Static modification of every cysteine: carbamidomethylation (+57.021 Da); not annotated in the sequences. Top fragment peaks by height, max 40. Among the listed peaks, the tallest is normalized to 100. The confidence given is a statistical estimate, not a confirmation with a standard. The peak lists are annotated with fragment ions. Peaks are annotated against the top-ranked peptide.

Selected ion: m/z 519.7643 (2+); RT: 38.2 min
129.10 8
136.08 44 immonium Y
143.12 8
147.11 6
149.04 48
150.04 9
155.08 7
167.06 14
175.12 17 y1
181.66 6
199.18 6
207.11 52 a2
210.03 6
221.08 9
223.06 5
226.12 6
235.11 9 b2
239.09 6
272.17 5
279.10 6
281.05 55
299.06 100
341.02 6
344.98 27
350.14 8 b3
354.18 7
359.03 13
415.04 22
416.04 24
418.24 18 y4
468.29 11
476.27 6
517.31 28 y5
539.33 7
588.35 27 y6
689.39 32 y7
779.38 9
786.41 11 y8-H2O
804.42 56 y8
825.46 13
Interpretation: AYDTAVTAAR [99%]
PTMs: none
Formula: C44H71N13O16
Intensity explained: 40%
Precursor neutral mass: 1037.514 Da
Order taken from the database: A1-Y2, T7-A9

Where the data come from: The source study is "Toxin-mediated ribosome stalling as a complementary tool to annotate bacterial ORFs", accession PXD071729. Species sampled: Mycobacterium tuberculosis H37Rv. Proteins were cut into peptides with trypsin. Tandem mass spectra were obtained on Orbitrap Eclipse.